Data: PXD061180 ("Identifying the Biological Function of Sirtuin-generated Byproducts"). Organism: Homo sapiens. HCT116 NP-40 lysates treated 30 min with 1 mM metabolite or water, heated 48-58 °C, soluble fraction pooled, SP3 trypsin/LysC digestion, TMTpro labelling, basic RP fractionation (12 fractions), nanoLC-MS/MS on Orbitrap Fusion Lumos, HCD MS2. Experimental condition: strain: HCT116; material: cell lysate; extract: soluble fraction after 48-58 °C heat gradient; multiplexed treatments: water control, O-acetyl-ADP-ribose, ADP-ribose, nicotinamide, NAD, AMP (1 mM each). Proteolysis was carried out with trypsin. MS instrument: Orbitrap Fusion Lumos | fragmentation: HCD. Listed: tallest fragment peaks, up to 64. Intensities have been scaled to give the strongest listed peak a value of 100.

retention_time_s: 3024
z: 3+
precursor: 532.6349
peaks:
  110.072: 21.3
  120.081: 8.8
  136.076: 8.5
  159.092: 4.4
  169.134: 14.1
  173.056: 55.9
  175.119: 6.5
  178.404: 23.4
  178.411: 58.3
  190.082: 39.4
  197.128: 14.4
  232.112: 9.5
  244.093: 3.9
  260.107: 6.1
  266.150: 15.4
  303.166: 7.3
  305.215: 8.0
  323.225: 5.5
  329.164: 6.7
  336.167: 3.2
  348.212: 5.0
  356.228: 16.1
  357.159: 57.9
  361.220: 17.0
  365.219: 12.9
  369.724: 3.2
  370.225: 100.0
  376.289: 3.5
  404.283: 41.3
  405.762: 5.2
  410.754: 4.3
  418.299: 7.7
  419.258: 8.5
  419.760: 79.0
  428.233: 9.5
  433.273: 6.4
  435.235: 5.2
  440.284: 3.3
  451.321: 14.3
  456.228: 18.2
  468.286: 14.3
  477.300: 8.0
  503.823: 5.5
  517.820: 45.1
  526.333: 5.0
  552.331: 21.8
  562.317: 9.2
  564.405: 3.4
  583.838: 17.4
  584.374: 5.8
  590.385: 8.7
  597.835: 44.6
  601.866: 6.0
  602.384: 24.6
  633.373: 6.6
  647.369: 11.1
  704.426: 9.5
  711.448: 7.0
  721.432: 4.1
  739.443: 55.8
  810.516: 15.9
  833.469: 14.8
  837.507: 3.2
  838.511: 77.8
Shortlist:
  (tmtpro)-VPTHVPVC(cam)VLGN: very strong, 99%
Elemental formula: C65[13C]7H119N17[15N]2O19S; Theoretical neutral mass: 1594.8826 Da; Error: +0.2 ppm; Intensity explained: 70%; Bonds covered: 9 of 11; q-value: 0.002; Species: Homo sapiens
Peak assignments: {"b4++": 370.225, "b5++": 419.760, "b5": 838.511, "PVC(cam) internal": 357.159, "y2-NH3": 173.056, "b4": 739.443, "b7++": 517.820, "b8++": 597.835, "b1": 404.283, "y2": 190.082, "b3": 602.384, "immonium H": 110.072, "VPVC(cam) internal": 456.228, "b4-H2O++": 361.220, "a5": 810.516, "VP internal": 197.128, "b6++": 468.286, "VP-CO internal": 169.134, "b9++": 647.369, "VC(cam)-CO internal": 232.112, "tag ion": 305.215, "y3": 303.166, "a4": 711.448, "VC(cam) internal": 260.107, "b3-H2O": 584.374, "PTHV internal": 435.235, "b5-H2O++": 410.754, "b4-H2O": 721.432, "a1": 376.289, "PTH internal": 336.167}